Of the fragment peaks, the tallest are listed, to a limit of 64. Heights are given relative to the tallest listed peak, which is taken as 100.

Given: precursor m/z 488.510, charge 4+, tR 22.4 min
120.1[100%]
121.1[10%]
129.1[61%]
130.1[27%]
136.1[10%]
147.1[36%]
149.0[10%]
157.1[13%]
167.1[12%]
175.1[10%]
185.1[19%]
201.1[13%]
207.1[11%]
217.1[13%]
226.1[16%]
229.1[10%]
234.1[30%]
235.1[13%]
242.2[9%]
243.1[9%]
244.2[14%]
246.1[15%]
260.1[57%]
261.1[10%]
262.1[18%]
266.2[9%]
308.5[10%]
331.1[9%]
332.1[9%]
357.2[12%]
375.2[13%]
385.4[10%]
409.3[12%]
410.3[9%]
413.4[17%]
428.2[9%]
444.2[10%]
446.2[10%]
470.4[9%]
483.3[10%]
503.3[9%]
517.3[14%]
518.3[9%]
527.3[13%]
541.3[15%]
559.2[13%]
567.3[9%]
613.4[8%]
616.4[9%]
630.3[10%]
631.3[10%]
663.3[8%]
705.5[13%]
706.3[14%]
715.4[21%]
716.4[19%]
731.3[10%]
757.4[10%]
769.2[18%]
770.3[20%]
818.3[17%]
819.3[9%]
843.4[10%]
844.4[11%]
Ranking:
1) LDKPSPSFNFSDIKDIK 99%
PTMs: none; Molecular formula: C89H139N21O28; Theoretical neutral mass: 1950.0098 Da; Intensity explained: 41%; Measured neutral mass: 1950.011 Da; Order not fixed by the main ion series: L1-D2, P4-S5, P6-N9
Fragment matches: 147.1 = y1, 260.1 = y2, 375.2 = y3, 503.3 = y4, 616.4 = y5, 731.3 = y6, 818.3 = y7, 483.3 = y8²⁺, 229.1 = b2, 357.2 = b3, 541.3 = b5, 567.3 = b10²⁺, 129.1 = y1-H2O, 242.2 = y2-H2O, 243.1 = y2-NH3, 201.1 = a2, 120.1 = imm F, 819.3 = y7 isotope

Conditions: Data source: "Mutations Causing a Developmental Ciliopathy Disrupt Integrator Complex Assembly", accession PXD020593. Species listed for the study: Drosophila melanogaster and Homo sapiens. Experimental condition: strain: S2. Enzyme: trypsin. Acquired on Orbitrap Fusion. Fragment masses are of low resolution, good to about 0.5 m/z.